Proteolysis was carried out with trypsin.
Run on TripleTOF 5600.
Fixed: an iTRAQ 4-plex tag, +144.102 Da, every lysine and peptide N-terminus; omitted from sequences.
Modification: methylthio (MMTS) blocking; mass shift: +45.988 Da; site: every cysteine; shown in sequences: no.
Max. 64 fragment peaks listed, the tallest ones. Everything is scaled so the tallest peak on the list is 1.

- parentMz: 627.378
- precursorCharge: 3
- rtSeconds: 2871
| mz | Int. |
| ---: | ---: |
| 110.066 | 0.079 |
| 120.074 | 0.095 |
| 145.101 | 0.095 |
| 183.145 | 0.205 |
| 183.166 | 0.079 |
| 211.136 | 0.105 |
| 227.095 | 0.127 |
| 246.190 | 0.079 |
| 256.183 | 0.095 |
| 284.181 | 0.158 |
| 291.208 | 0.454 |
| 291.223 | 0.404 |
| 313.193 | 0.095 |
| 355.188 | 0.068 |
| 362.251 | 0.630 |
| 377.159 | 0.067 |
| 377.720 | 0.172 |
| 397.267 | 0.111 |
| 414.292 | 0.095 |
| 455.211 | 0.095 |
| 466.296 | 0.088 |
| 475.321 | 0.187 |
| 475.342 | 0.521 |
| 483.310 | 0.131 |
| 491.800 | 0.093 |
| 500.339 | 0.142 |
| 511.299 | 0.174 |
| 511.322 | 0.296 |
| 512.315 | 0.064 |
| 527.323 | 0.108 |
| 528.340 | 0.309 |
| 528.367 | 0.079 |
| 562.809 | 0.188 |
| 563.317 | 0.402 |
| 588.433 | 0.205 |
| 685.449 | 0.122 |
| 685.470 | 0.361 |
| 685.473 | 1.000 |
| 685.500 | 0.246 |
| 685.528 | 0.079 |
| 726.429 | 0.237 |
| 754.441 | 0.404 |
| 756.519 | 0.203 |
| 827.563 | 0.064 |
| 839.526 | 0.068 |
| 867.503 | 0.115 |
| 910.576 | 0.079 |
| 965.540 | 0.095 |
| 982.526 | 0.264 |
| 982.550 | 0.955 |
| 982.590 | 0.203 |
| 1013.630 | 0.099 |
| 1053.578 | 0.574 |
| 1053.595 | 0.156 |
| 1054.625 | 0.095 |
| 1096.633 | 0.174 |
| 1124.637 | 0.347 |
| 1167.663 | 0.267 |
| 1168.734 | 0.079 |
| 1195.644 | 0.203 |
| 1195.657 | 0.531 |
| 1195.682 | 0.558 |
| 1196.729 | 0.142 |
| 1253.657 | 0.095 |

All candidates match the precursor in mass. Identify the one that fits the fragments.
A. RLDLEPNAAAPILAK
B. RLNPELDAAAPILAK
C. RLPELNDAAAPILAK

Answer: B (RLNPELDAAAPILAK). b and y ions that find a matching peak: 11 for A, 17 for B and 13 for C.

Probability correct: 0.99
Marked peaks:
362.25: y2+
475.34: y3+
685.47: y5+
756.52: y6+
827.56: y7+
1013.63: y9+
414.29: b2+
528.34: b3+
313.19: b4++
754.44: b5+
377.72: b5++
867.50: b6+
982.55: b7+
1053.58: b8+
1124.64: b9+
562.81: b9++
1195.66: b10+
397.27: b2-NH3+
500.34: a3+
839.53: a6+
1167.66: a10+
455.21: int PELD